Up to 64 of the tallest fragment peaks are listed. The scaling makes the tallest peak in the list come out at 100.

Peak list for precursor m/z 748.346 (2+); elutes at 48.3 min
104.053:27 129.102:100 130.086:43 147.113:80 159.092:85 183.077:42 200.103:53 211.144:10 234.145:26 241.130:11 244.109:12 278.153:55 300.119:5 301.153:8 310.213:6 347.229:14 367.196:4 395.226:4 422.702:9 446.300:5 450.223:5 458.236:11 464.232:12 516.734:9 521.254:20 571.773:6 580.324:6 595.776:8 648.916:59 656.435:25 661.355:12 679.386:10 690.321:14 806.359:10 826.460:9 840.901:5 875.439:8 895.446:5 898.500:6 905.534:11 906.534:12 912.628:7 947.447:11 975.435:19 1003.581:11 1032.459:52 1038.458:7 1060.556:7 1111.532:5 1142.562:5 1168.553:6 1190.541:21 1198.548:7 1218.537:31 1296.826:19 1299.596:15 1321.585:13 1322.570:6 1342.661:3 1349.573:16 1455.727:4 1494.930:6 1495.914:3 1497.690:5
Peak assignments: y1 +K 147.113; y2 +M 278.153; y3 +W 464.232; y4 +G 521.254; y9 1038.458; b4 458.236; b6 +TM 690.321; b8(2+) +GP 422.702; b9 +M 975.435; b10 +G 1032.459; b10(2+) 516.734; b11 +W 1218.537; b12 +M 1349.573; y1-H2O 129.102; y1-NH3 130.086; b2-NH3 241.130; a9 947.447; a11 1190.541; a12 1321.585; int(GW) 244.109; Imm-M 104.053; Imm-W 159.092
Peptide call: TRAETMGPMGWMK
Confidence: 0.99
Modifications: none; Molecular formula: C63H102N18O18S3; Calculated monoisotopic mass: 1494.6782 Da; Matched intensity: 58%; Bonds covered: 7 of 12; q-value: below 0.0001; From protein: Polymerase (RNA) I polypeptide D (Polr1d, Q9D1M1); Protein positions: 24-36; Order not fixed by the main ion series: T1-E4, T5-M6, G7-P8

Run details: Taxon: Mus musculus. The sample: material: nuclear extract; extract: GFP-trap immunoprecipitate. Protein cleavage by trypsin. Note that the data were acquired on Q Exactive HF-X with HCD fragmentation.